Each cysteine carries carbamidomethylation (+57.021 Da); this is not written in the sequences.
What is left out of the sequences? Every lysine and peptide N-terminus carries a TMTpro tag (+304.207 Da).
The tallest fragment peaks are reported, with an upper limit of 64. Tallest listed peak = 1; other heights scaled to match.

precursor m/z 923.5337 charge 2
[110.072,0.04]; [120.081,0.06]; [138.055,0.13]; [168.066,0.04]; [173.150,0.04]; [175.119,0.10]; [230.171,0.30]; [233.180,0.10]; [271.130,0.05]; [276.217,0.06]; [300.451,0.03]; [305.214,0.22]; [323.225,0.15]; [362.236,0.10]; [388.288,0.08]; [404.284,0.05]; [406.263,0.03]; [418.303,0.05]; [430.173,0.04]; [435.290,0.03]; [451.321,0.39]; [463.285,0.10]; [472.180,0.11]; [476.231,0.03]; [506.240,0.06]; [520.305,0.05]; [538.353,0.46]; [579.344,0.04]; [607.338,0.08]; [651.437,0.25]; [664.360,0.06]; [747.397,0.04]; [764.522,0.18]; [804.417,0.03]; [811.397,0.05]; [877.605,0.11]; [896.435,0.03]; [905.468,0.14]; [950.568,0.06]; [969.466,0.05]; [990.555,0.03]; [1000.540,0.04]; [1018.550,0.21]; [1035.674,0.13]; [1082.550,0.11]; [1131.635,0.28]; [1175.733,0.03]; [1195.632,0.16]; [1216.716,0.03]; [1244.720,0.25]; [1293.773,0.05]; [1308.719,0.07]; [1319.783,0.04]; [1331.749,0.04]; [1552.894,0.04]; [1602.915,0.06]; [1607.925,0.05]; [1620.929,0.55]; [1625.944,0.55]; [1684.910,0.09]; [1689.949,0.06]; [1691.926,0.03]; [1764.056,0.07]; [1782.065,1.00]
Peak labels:
* 451.321 = y1
* 538.353 = y2
* 651.437 = y3
* 764.522 = y4
* 877.605 = y5
* 1035.674 = y7
* 362.236 = b1
* 463.285 = b2
* 520.305 = b3
* 607.338 = b4
* 664.360 = b5
* 811.397 = b6
* 969.466 = b8
* 1082.550 = b9
* 1195.632 = b10
* 1308.719 = b11
* 1175.733 = y9-CH4SO
* 1319.783 = y11-CH4SO
* 747.397 = b6-CH4SO
* 804.417 = b7-CH4SO
* 905.468 = b8-CH4SO
* 1018.550 = b9-CH4SO
* 1131.635 = b10-CH4SO
* 1244.720 = b11-CH4SO
* 1331.749 = b12-CH4SO
* 435.290 = a2
* 579.344 = a4
* 305.214 = cleaved tag
Peptide call: GTGSGM(+15.99)GTLLISK
Probability correct: 0.75
Other candidates: GTGSGM(+15.99)GTLLLSK (prob. 0.25)

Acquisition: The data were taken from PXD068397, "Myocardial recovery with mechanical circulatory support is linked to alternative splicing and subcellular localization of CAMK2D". The sample was taken from Homo sapiens. Proteolysis was carried out with trypsin. The experiment used Q Exactive HF-X as its mass spectrometer. Where isotope peaks gave a fragment's charge, it was converted to its singly charged m/z.